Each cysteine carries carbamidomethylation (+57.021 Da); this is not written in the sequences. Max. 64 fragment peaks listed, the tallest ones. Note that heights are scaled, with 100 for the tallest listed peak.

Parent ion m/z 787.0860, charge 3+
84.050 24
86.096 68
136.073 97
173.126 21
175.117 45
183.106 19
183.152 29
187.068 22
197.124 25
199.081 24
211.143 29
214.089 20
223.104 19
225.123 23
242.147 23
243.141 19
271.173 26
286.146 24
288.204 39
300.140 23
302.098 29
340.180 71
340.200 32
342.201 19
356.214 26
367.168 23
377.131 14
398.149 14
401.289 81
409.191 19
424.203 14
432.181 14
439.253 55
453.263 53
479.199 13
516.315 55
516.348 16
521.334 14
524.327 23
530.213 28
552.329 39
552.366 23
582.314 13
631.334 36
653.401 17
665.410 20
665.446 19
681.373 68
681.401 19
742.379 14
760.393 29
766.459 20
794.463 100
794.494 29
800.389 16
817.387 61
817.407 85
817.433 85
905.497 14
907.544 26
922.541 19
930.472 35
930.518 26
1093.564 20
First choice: IPLEVLEIQSGSYLGEDDIIR - confident, 99%
Mods: none | Elemental formula: C105H171N25O36 | Mass error: +1.8 ppm | Bond coverage: 15 of 20 | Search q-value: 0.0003
Peak assignments: 86.096 = imm L/I | 136.073 = imm Y | 175.117 = y1 | 183.152 = a2 | 211.143 = b2 | 242.147 = IQ internal | 271.173 = y2-NH3 | 288.204 = y2 | 302.098 = GED internal | 342.201 = LEV internal | 356.214 = LEI internal | 401.289 = y3 | 439.253 = PLEV internal | 453.263 = b4 | 516.315 = y4 | 552.329 = b5 | 631.334 = y5 | 665.410 = b6 | 742.379 = y6-H2O | 760.393 = y6 | 794.463 = b7 | 800.389 = y7-NH3 | 817.407 = y7 | 907.544 = b8 | 930.472 = y8 | 1093.564 = y9

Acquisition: Source species: Klebsiella pneumoniae. The sample: extract: phosphopeptide enrichment. The peptides come from proteins digested with trypsin. The spectra were recorded on TripleTOF 5600.